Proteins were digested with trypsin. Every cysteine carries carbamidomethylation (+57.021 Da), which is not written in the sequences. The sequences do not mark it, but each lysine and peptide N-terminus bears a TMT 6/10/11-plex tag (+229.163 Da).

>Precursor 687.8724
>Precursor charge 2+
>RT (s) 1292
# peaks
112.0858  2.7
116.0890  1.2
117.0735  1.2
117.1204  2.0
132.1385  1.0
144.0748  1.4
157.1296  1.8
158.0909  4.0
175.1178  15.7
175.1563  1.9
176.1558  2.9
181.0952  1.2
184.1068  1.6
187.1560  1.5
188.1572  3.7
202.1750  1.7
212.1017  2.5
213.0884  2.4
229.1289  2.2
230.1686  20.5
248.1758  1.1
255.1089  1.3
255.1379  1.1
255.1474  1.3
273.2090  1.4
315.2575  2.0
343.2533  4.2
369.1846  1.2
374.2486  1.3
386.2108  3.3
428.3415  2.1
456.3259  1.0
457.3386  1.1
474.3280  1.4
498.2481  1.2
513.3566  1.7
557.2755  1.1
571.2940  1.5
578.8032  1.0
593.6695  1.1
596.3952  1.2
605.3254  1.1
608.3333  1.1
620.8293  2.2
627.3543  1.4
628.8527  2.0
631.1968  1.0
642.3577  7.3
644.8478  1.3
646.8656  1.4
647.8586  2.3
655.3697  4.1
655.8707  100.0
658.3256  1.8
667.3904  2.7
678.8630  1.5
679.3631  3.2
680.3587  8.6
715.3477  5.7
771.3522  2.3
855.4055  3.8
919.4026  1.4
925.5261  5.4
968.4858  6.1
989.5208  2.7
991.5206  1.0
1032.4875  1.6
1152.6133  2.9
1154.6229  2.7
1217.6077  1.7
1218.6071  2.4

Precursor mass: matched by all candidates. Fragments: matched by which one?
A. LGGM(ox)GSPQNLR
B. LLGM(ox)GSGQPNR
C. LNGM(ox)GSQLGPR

B (LLGM(ox)GSGQPNR).

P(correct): 0.99
Marked peaks:
y1: 175.1178
y3: 386.2108
y5: 571.2940
y6: 658.3256
y7: 715.3477
y9: 919.4026
y10: 1032.4875
b1: 343.2533
b3: 513.3566
b8: 989.5208
y1-NH3: 158.0909
y3-NH3: 369.1846
y9-CH4SO: 855.4055
y10-CH4SO: 968.4858
b4-CH4SO: 596.3952
b8-CH4SO: 925.5261
a1: 315.2575
a2: 428.3415
p-CH4SO^2: 655.8707
p-H2O^2: 678.8630
p-NH3^2: 679.3631
Imm-R-NH3: 112.0858
intact tag: 230.1686